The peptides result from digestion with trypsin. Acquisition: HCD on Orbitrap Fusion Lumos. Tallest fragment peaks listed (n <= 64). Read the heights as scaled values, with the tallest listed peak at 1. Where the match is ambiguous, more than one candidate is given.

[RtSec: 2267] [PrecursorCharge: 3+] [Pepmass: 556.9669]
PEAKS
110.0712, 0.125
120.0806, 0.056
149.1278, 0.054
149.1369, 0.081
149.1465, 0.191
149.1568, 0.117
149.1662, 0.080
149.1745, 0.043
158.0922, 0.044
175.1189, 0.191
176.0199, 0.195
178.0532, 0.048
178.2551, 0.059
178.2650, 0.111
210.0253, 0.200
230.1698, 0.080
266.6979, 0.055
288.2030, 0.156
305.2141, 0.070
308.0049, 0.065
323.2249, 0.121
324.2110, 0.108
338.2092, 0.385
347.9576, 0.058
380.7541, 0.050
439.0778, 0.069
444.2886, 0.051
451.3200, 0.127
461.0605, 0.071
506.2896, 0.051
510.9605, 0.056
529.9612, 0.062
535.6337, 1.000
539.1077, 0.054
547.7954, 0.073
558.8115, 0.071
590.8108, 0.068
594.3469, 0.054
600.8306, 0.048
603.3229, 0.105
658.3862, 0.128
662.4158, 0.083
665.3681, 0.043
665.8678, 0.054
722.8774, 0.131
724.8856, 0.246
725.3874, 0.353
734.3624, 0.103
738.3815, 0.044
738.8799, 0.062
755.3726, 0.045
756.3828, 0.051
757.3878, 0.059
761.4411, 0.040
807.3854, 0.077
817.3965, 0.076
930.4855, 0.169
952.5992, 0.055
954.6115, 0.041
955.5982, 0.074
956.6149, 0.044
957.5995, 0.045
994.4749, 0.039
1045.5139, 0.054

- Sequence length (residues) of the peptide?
  Peptide length = 11 residues.

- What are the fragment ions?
  y1 +R = 175.1189, y5 = 603.3229, y6 +M = 734.3624, y8 +LM(ox) = 994.4749, b3 2+ +(tmtpro)-RVD = 338.2092, b7 2+ = 590.8108, y1-NH3 = 158.0922, y7-CH4SO = 817.3965, y8-CH4SO = 930.4855, y9-CH4SO = 1045.5139, b3-NH3 = 658.3862, b10-H2O 2+ = 738.8799, precursor-CH4SO 3+ = 535.6337, tag ion = 305.2141

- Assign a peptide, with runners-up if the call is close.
  (tmtpro)-RVDLM(ox)MNVNTR (fairly high); alternatively (tmtpro)-RVDLMM(ox)NVNTR (very low)
Positional isomers that this scan does not fully resolve.

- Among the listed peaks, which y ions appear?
  y1, y5, y6 and y8.

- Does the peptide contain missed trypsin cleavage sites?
  No cut occurred after R1, so the count is 1.